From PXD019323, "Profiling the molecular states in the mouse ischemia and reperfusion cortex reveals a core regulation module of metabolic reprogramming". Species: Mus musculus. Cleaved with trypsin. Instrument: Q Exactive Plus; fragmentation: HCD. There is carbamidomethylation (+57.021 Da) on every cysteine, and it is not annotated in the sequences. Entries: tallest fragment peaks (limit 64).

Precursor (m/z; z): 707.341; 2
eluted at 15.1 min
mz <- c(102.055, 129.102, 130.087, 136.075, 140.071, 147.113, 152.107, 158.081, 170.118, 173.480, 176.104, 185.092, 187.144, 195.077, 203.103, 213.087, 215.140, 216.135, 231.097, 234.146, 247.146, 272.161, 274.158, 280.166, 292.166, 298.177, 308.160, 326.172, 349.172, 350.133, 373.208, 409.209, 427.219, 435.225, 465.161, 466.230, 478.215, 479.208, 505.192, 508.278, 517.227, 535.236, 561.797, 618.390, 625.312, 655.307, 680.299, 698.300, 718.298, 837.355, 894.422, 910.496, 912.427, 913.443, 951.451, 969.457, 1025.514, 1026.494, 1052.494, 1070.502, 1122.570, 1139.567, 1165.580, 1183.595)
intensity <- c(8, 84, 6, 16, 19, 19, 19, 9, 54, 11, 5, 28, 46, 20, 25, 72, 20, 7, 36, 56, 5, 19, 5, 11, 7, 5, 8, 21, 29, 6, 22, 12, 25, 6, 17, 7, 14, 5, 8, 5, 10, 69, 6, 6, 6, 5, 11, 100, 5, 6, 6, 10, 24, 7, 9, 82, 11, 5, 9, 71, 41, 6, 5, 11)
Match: ETLTGK[hydroxyisobutyryl]YGEDSK (prob. 90%)
Elemental formula: C60H96N14O25
Theoretical neutral mass: 1412.6671 Da
Explained intensity: 72%
Cleavages seen: 10 of 11
Protein match: Histidine--tRNA ligase, cytoplasmic (Hars1, Q61035)
Protein's organism: Mus musculus
Fragment ions:
* 698.300 = y6
* 129.102 = y1-H2O
* 969.457 = y8
* 213.087 = b2-H2O
* 1070.502 = y9
* 535.236 = y5
* 234.146 = y2
* 187.144 = TL-CO internal
* 231.097 = b2
* 349.172 = y3
* 203.103 = a2
* 427.219 = b4-H2O
* 912.427 = y7
* 373.208 = TGK[hydroxyisobutyryl] internal
* 326.172 = b3-H2O
* 215.140 = TL internal
* 272.161 = GK[hydroxyisobutyryl] internal
* 147.113 = y1
* 465.161 = YGED internal
* 136.075 = immonium Y
* 478.215 = y4
* 1183.595 = y10
* 517.227 = y5-H2O
* 951.451 = y8-H2O
* 1052.494 = y9-H2O
* 102.055 = a1
* 216.135 = y2-H2O
* 435.225 = GK[hydroxyisobutyryl]Y internal
* 130.087 = y1-NH3
* 894.422 = y7-H2O
* 350.133 = YGE internal
* 1165.580 = y10-H2O